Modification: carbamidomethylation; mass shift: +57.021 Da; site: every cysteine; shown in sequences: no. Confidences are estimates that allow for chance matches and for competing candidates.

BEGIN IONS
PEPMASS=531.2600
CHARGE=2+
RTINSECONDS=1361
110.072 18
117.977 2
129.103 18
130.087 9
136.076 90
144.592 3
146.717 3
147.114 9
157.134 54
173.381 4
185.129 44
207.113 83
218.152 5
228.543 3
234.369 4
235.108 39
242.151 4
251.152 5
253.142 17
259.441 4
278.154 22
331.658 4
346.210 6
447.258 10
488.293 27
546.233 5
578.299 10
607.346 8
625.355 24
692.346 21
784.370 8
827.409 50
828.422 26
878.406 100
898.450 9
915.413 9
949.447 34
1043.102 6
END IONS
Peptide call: YASN(deam)HPIMK
Chance of being right: 99%
Mass error: +4.0 ppm; Explained intensity: 52%; Bonds covered: 6 of 8; From protein: Carboxypeptidase D (CPD, O75976)
Fragment ions: 110.07 [Imm-H] | 129.10 [y(1)-H2O] | 130.09 [y(1)-NH3] | 136.08 [Imm-Y] | 147.11 [y(1)] | 207.11 [a(2)] | 235.11 [b(2)] | 278.15 [y(2)] | 488.29 [y(4)] | 625.36 [y(5)] | 784.37 [b(7)] | 827.41 [y(7)] | 898.45 [y(8)] | 915.41 [b(8)]

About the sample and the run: In terms of species, the sample is from Homo sapiens. How were the ions fragmented? By HCD.